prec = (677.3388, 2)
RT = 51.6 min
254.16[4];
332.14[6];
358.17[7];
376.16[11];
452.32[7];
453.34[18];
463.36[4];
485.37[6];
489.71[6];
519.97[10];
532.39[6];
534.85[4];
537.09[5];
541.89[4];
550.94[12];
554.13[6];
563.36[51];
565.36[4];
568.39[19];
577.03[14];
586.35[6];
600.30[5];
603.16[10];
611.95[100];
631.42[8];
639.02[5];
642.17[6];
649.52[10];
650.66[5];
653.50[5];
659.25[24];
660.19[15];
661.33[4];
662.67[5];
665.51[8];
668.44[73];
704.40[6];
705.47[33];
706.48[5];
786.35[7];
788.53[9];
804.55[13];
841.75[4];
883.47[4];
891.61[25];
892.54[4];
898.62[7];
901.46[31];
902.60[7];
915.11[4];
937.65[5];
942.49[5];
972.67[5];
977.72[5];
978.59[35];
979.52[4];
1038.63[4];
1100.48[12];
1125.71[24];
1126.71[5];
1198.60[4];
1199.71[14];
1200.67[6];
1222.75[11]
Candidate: MPFSSVHDAQVK(+8), almost certain
Modified residues: a heavy SILAC label on K12; Calculated monoisotopic mass: 1352.6638 Da; Error: -0.6 ppm; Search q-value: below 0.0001; From protein: Uncharacterized protein (NWMN_2376, A0A0H3KIR9); Location: 59-70; Stretches of unproven order: A9-Q10
Peak annotations:
* 254.16 = y2
* 453.34 = y4
* 568.39 = y5
* 705.47 = y6
* 804.55 = y7
* 891.61 = y8
* 978.59 = y9
* 1125.71 = y10
* 563.36 = y10^2
* 1222.75 = y11
* 611.95 = y11^2
* 376.16 = b3
* 463.36 = b4
* 649.52 = b6
* 901.46 = b8
* 1100.48 = b10
* 550.94 = b10^2
* 1199.71 = b11
* 358.17 = b3-H2O
* 532.39 = b5-H2O
* 631.42 = b6-H2O
* 883.47 = b8-H2O
* 668.44 = parent-H2O^2
* 650.66 = b6 isotope
* 706.48 = y6 isotope
* 892.54 = y8 isotope
* 902.60 = b8 isotope
* 979.52 = y9 isotope
* 1126.71 = y10 isotope
* 1200.67 = b11 isotope

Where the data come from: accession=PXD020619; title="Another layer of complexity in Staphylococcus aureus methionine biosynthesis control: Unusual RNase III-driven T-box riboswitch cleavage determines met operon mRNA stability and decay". Organism: Staphylococcus aureus subsp. aureus str. Newman. Protease used: trypsin. The fragmentation method was CID. Fragment tolerance: 0.5 m/z.